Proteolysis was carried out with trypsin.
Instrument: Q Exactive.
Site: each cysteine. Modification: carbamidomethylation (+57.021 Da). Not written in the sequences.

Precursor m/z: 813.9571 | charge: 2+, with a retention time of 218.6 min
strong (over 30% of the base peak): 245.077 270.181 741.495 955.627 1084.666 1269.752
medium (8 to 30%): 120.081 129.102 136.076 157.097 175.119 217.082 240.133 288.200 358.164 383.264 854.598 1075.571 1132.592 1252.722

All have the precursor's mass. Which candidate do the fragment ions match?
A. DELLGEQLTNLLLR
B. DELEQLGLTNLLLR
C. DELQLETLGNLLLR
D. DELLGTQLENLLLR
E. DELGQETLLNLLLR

Chosen: E (DELGQETLLNLLLR).

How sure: 0.99
Ion assignments: b2 = 245.077, y9 = 1084.666, y11 = 1269.752, y8 = 955.627, y6 = 741.495, a2 = 217.082, y1 = 175.119, y7 = 854.598, y11-NH3 = 1252.722, b3 = 358.164, y2 = 288.200